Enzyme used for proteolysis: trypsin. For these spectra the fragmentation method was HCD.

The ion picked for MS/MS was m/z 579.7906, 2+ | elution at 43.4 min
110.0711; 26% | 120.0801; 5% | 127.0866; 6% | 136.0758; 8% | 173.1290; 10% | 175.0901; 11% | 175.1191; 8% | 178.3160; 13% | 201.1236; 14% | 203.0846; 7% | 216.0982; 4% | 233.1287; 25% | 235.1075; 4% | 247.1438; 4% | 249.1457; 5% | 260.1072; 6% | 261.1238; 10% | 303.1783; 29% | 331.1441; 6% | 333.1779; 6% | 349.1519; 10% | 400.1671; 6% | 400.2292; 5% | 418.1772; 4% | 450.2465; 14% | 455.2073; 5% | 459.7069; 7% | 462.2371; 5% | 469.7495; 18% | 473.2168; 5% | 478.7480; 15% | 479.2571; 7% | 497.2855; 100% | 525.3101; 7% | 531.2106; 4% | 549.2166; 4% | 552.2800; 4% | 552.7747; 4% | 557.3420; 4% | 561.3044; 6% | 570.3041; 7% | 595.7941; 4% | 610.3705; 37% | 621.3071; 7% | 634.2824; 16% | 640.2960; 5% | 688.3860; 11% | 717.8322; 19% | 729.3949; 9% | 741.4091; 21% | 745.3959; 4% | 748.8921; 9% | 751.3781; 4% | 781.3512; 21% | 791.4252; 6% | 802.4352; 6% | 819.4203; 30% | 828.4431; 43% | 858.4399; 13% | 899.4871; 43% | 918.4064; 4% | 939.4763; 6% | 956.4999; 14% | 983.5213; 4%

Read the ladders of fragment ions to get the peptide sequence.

With m/z 579.7906 and charge 2+, the precursor has a neutral mass of 1157.567 Da.

y ladder as read from the C-terminus, with water plus a proton (19.018) as the base:
y1 175.1191: +156.1013 = R
y 303.1783: +128.0592 = a gap consistent with Q, or A + G
y 400.2292: +97.0509 = P
y 497.2855: +97.0563 = P
y 610.3705: +113.0850 = L/I
y 741.4091: +131.0386 = M
y 828.4431: +87.0340 = S
y 956.4999: +128.0568 = Q
From: last y ion; to: whole peptide (MH+); difference: 202.07 = a gap consistent with A + M, or D + S

b series, read from the N-terminus, starting from a proton (1.007):
b2 203.0846: +202.0773 = a gap consistent with A + M, or D + S, or T + T
b3 331.1441: +128.0595 = Q
b4 418.1772: +87.0331 = S
b5 549.2166: +131.0394 = M

These steps get as far as <202.0773>QSMLPP<128.0592>R, leaving the gaps open. Each L may be isoleucine.

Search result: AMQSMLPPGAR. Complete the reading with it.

202.0773: AM, 202.078 by calculation
128.0592: GA, 128.059 by calculation
The whole peptide comes to 1157.569 Da, against 1157.567 measured.

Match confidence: very high
Peak labels:
175.0901  a2
175.1191  y1
203.0846  b2
216.0982  int(QS)
249.1457  y5^2+
260.1072  int(MQ)
303.1783  y3
331.1441  b3
400.1671  b4-H2O
400.2292  y4
418.1772  b4
469.7495  y9-H2O^2+
478.7480  y9^2+
497.2855  y5
531.2106  b5-H2O
549.2166  b5
610.3705  y6
741.4091  y7
828.4431  y8
939.4763  y9-NH3
956.4999  y9